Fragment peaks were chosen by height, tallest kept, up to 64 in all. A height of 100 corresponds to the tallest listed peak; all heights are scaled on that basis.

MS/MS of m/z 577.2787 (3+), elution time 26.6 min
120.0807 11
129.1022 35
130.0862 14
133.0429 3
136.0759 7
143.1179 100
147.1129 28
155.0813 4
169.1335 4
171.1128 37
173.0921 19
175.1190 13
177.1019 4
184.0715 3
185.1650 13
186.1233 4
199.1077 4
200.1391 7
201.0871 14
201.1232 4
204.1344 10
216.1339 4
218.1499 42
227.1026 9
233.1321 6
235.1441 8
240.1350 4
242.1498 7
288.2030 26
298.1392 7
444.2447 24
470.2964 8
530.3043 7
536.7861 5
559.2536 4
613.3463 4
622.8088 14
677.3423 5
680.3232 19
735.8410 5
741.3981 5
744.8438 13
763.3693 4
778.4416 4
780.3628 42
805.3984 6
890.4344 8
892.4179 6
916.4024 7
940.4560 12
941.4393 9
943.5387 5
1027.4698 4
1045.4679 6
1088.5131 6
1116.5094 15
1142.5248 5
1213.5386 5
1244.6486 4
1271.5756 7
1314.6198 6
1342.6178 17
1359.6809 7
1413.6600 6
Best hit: AVAEDGDELRTEPEAK 99%
PTMs: none; Calculated monoisotopic mass: 1728.8166 Da; Protein match: DNA repair nuclease/redox regulator APEX1 (APEX1, P27695); Organism: Homo sapiens; Neutral mass: 1728.814 Da; Order taken from the database: A1-V2, G6-D7, E8-E12, P13-E14
Peaks accounted for:
120.0807 11 ?
129.1022 35 y1-H2O
130.0862 14 y1-NH3
133.0429 3 ?
136.0759 7 ?
143.1179 100 a2
147.1129 28 y1
155.0813 4 ?
169.1335 4 ?
171.1128 37 b2
173.0921 19 int(AE-CO)
175.1190 13 ?
177.1019 4 ?
184.0715 3 ?
185.1650 13 ?
186.1233 4 ?
199.1077 4 int(EP-CO)
200.1391 7 y2-H2O
201.0871 14 int(AE)
201.1232 4 y2-NH3
204.1344 10 ?
216.1339 4 ?
218.1499 42 y2
227.1026 9 int(EP)
233.1321 6 ?
235.1441 8 ?
240.1350 4 ?
242.1498 7 b3
288.2030 26 ?
298.1392 7 int(PEA)
444.2447 24 y4
470.2964 8 ?
530.3043 7 ?
536.7861 5 y9++
559.2536 4 ?
613.3463 4 ?
622.8088 14 y11++
677.3423 5 ?
680.3232 19 y12++
735.8410 5 y13-H2O++
741.3981 5 ?
744.8438 13 y13++
763.3693 4 ?
778.4416 4 ?
780.3628 42 y14++
805.3984 6 ?
890.4344 8 ?
892.4179 6 ?
916.4024 7 ?
940.4560 12 ?
941.4393 9 ?
943.5387 5 ?
1027.4698 4 ?
1045.4679 6 ?
1088.5131 6 ?
1116.5094 15 ?
1142.5248 5 ?
1213.5386 5 ?
1244.6486 4 ?
1271.5756 7 ?
1314.6198 6 ?
1342.6178 17 y12-NH3
1359.6809 7 ?
1413.6600 6 ?

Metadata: Source species: Homo sapiens. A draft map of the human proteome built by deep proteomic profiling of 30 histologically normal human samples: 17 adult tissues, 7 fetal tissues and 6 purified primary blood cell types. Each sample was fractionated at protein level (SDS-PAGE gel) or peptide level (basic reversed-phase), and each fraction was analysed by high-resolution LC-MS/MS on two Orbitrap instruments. Conditions of this sample: clinical group: histologically normal; time: fetal; material: gut; extract: basic reversed-phase peptide fractionation; method: basic reversed-phase fractionation, LTQ Orbitrap Elite; fraction: 03. Fragmentation by HCD.